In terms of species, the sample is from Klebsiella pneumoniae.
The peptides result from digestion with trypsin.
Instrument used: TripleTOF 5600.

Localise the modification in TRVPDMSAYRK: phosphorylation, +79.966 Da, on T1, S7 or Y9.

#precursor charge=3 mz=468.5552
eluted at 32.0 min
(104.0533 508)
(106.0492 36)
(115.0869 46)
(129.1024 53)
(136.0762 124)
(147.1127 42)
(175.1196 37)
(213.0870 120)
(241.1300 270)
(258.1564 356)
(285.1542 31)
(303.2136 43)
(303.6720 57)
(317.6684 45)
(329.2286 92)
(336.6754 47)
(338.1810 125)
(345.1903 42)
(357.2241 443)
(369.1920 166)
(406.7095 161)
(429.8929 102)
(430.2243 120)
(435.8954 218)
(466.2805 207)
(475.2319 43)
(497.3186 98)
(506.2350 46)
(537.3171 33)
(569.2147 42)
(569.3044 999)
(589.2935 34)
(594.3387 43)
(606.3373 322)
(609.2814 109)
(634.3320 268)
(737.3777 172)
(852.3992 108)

The signal assigned to y3 at 466.2805 and y4 at 537.3171 is compatible with S7 and not with Y9. What is seen for b2 at 258.1564, b3 at 357.2241 and b5 at 569.3044 fits S7 and does not fit T1. Site = S7; peptide = TRVPDMS(ph)AYRK.

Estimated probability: 99%
Peak labels:
mz,ion
147.1127,y1
303.2136,y2
466.2805,y3
537.3171,y4
258.1564,b2
357.2241,b3
569.3044,b5
285.1542,b5++
129.1024,y1-H2O
606.3373,y5-H3PO4
303.6720,y5-H3PO4++
737.3777,y6-H3PO4
369.1920,y6-H3PO4++
852.3992,y7-H3PO4
475.2319,y8-H3PO4++
241.1300,b2-NH3
329.2286,a3
435.8954,prec-H3PO4+++
213.0870,internal-PD
104.0533,Imm-M
136.0762,Imm-Y